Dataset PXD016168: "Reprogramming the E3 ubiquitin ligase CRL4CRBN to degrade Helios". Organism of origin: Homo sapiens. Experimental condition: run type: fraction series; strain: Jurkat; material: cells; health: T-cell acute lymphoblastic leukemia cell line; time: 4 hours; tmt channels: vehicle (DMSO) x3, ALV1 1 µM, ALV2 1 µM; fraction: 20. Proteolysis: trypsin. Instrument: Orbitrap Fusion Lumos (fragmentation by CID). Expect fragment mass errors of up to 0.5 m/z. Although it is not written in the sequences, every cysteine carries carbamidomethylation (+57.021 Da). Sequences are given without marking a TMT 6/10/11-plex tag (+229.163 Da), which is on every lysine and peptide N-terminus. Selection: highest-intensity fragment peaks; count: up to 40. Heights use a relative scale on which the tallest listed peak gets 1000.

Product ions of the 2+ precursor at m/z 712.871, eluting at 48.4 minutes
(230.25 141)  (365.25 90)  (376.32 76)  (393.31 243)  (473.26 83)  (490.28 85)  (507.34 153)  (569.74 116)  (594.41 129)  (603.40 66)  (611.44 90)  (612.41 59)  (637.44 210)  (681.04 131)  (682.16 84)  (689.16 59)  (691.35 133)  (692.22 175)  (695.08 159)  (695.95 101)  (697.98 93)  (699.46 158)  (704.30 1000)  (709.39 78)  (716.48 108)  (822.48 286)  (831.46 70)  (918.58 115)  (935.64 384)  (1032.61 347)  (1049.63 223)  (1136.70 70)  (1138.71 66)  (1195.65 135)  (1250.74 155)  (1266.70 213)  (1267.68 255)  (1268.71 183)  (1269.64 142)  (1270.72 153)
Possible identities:
1) YNSDLLNSNR | firm
Backbone bonds with an ion: 9 of 9
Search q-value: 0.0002
Protein: Zinc finger protein 1 homolog (ZFP1, Q6P2D0)
Position in protein: 115-124
Residues whose order the peaks leave open: none
What each peak is:
(230.25 141) [none]  (365.25 90) [a1]  (376.32 76) [y3]  (393.31 243) [b1]  (473.26 83) [y4-NH3]  (490.28 85) [y4]  (507.34 153) [b2]  (569.74 116) [none]  (594.41 129) [b3]  (603.40 66) [y5]  (611.44 90) [none]  (612.41 59) [none]  (637.44 210) [none]  (681.04 131) [none]  (682.16 84) [none]  (689.16 59) [none]  (691.35 133) [b4-H2O]  (692.22 175) [none]  (695.08 159) [none]  (695.95 101) [none]  (697.98 93) [none]  (699.46 158) [y6-NH3]  (704.30 1000) [p-H2O++]  (709.39 78) [b4]  (716.48 108) [y6]  (822.48 286) [b5]  (831.46 70) [y7]  (918.58 115) [y8]  (935.64 384) [b6]  (1032.61 347) [y9]  (1049.63 223) [b7]  (1136.70 70) [b8]  (1138.71 66) [none]  (1195.65 135) [none]  (1250.74 155) [b9]  (1266.70 213) [none]  (1267.68 255) [none]  (1268.71 183) [none]  (1269.64 142) [none]  (1270.72 153) [none]